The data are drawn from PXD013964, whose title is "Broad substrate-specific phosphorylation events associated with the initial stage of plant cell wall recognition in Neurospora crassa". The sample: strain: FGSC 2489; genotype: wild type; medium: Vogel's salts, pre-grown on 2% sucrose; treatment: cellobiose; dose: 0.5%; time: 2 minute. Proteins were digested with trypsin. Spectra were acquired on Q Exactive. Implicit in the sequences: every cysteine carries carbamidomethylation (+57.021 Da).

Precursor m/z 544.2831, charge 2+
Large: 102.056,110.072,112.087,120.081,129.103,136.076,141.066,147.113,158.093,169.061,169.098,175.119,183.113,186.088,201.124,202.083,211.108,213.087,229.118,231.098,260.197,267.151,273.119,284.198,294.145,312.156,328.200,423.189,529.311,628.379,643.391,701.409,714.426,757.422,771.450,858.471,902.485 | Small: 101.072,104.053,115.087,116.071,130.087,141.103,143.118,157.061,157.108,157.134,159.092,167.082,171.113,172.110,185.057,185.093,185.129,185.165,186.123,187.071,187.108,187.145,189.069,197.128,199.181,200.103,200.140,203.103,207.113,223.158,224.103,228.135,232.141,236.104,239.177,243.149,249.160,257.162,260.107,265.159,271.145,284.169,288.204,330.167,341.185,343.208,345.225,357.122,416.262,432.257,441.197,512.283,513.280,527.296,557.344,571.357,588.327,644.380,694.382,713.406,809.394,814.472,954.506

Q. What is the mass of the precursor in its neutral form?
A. M = (m/z − 1.00728) × 2 = 1086.552 Da.

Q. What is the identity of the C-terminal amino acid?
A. Arginine [R].

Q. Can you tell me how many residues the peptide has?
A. Residue count: 11.

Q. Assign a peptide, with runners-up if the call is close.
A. ANMGAINAGLR 0.90

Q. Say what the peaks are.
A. 175.119 y1 +R | 288.204 y2 +L | 345.225 y3 +G | 416.262 y4 +A | 643.391 y6 +IN | 714.426 y7 +A | 771.450 y8 +G | 902.485 y9 +M | 186.088 b2 +AN | 157.108 y1-H2O | 328.200 y3-NH3 | 513.280 y5-NH3 | 169.061 b2-NH3 | 357.122 b4-NH3 | 158.093 a2 | 260.107 internal-MGA | 104.053 Imm-M | 112.087 Imm-R-NH3

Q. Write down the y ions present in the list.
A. y1, y2, y3, y4, y6, y7, y8 and y9.

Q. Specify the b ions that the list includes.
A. b2.

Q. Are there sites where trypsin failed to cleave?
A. None were missed.